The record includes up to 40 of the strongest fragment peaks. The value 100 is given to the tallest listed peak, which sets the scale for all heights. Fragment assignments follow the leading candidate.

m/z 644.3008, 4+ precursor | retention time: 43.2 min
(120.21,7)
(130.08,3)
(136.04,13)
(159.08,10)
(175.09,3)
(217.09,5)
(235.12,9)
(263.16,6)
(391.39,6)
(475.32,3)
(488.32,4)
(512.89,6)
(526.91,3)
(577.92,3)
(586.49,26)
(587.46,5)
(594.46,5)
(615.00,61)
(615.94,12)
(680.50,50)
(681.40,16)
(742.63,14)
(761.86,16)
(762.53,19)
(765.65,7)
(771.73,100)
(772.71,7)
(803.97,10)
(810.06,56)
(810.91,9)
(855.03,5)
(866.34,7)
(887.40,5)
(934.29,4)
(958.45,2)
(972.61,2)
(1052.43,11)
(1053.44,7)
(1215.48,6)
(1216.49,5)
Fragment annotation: {"175.09": "y(1)", "475.32": "y(4)", "488.32": "y(8)^2", "586.49": "y(10)^2", "615.00": "y(11)^2", "680.50": "y(12)^2", "761.86": "y(13)^2", "855.03": "y(14)^2", "934.29": "y(16)^2", "771.73": "y(20)^3", "810.06": "y(21)^3", "263.16": "b(2)", "866.34": "b(8)", "1052.43": "b(9)", "526.91": "b(9)^2", "1215.48": "b(10)", "958.45": "y(8)-17", "235.12": "a(2)", "742.63": "y(19)^3 or b(13)-17^2", "136.04": "imm Y", "159.08": "imm W", "1053.44": "b(9) 13C", "1216.49": "b(10) 13C"}
Sequences that fit:
1. FDSSDRSAWYMGPVSRQEAQTR (almost certain)
Modified residues: none | Molecular formula: C109H164N34O37S | Calculated mass: 2573.1717 Da | Protein: Crk-like protein (CRKL, P46109) | Position in protein: 6-27 | Neutral mass: 2573.174 Da | Residues whose order the peaks leave open: S3-R6, S7-A8, P13-V14, S15-E18, A19-T21

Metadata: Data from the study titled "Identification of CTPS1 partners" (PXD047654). Organism: Homo sapiens. Sample details: strain: HEK293T; material: cells; extract: GFP-Trap immunoprecipitate, on-bead tryptic digest. Protease: trypsin. Fragmentation was carried out by HCD, with Orbitrap Fusion as the instrument. Fragment masses are of low resolution, good to about 0.5 m/z.